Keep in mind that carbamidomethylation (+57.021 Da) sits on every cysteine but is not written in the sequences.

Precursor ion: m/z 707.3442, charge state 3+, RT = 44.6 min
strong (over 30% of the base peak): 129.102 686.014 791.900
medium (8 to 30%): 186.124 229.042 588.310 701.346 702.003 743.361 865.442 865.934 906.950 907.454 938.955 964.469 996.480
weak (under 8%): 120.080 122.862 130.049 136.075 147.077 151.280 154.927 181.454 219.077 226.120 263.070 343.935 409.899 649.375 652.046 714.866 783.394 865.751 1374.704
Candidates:
1. KDM(ox)FPGPYPRTPEERAAAA - 90%
Modified residues: oxidation on M3 | Intensity explained: 63% | Cleavages seen: 7 of 18 | Protein match: NADH dehydrogenase [ubiquinone] 1 beta subcomplex subunit 8, mitochondrial (NDUFB8, O95169) | Residues: 34-52 | Measured neutral mass: 2119.011 Da
Ions assigned:
120.080: immonium F
136.075: immonium Y
226.120: b2-H2O
263.070: DM(ox) internal
588.310: y6
686.014: precursor-CH4SO+++
701.346: precursor-H2O+++
714.866: y13++
743.361: y14++
783.394: y15-NH3++
791.900: y15++
865.442: y16++
906.950: y17-CH4SO++
907.454: y17-CH4SO++ 13C
938.955: y17++
964.469: y18-CH4SO++
996.480: y18++

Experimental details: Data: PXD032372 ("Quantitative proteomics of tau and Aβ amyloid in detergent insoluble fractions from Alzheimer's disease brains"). Origin (species): Homo sapiens. Conditions of this sample: material: frontal cortex; clinical group: Alzheimer's disease. Cleaved with Lys-N. Spectra were acquired by HCD fragmentation; the instrument was Orbitrap Eclipse.